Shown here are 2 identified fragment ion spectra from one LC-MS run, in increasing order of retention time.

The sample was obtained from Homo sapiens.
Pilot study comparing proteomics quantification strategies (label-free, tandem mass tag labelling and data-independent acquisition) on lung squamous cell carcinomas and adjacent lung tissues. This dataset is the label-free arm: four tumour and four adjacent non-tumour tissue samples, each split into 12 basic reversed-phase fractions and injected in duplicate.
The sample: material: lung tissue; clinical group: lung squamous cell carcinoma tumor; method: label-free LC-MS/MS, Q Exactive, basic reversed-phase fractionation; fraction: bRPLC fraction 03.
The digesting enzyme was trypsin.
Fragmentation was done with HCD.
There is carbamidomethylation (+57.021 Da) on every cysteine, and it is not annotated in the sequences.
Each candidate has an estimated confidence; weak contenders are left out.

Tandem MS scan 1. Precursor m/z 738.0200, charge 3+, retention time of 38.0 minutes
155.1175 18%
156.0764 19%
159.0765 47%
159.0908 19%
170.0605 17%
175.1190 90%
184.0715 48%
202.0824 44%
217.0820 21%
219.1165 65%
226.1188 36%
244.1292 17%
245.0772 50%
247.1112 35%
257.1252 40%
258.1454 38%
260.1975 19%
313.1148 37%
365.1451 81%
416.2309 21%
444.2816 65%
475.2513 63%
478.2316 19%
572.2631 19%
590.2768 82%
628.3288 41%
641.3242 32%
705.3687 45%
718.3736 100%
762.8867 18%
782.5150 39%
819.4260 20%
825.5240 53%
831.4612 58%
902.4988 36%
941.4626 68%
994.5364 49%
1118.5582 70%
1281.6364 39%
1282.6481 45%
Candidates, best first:
#1 [+43.0058]-GTEDELDKYSEALKDAQEK [90%]
PTMs: carbamylation on the N-terminus | Theoretical neutral mass: 2211.0179 Da
Interpreted peaks:
155.1175 18% unassigned
156.0764 19% unassigned
159.0765 47% unassigned
159.0908 19% unassigned
170.0605 17% unassigned
175.1190 90% unassigned
184.0715 48% b2-H2O
202.0824 44% b2
217.0820 21% int SE
219.1165 65% unassigned
226.1188 36% unassigned
244.1292 17% int DK
245.0772 50% int ED
247.1112 35% unassigned
257.1252 40% unassigned
258.1454 38% y2-H2O
260.1975 19% unassigned
313.1148 37% b3-H2O
365.1451 81% unassigned
416.2309 21% y7++
444.2816 65% unassigned
475.2513 63% y4
478.2316 19% unassigned
572.2631 19% y5-H2O
590.2768 82% y5
628.3288 41% unassigned
641.3242 32% y11++
705.3687 45% y12++
718.3736 100% y6
762.8867 18% y13++
782.5150 39% unassigned
819.4260 20% y14++
825.5240 53% unassigned
831.4612 58% y7
902.4988 36% y8
941.4626 68% y16++
994.5364 49% unassigned
1118.5582 70% y10
1281.6364 39% y11
1282.6481 45% y11 13C

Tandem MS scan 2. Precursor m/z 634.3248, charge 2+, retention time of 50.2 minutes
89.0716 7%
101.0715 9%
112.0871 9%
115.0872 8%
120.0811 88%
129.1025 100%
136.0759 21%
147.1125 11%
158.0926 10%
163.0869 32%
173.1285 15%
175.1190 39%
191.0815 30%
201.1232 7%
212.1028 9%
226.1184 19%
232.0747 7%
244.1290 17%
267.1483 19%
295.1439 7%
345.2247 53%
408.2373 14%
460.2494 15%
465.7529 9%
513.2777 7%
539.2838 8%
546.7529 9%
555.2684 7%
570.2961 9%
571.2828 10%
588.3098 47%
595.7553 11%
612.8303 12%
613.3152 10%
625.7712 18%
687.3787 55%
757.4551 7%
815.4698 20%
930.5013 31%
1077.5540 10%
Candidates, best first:
#1 [+43.0058]-FFDKVQDLGR [99%]
PTMs: carbamylation on the N-terminus | Theoretical neutral mass: 1266.6357 Da
Interpreted peaks:
89.0716 7% unassigned
101.0715 9% Imm-Q
112.0871 9% Imm-R-NH3
115.0872 8% unassigned
120.0811 88% Imm-F
129.1025 100% unassigned
136.0759 21% unassigned
147.1125 11% unassigned
158.0926 10% y1-NH3
163.0869 32% a1
173.1285 15% unassigned
175.1190 39% y1
191.0815 30% b1
201.1232 7% unassigned
212.1028 9% unassigned
226.1184 19% unassigned
232.0747 7% unassigned
244.1290 17% int DK
267.1483 19% unassigned
295.1439 7% unassigned
345.2247 53% y3
408.2373 14% y7++
460.2494 15% y4
465.7529 9% y8++
513.2777 7% unassigned
539.2838 8% y9++
546.7529 9% unassigned
555.2684 7% unassigned
570.2961 9% y5-H2O
571.2828 10% y5-NH3
588.3098 47% y5
595.7553 11% unassigned
612.8303 12% unassigned
613.3152 10% unassigned
625.7712 18% unassigned
687.3787 55% y6
757.4551 7% unassigned
815.4698 20% y7
930.5013 31% y8
1077.5540 10% y9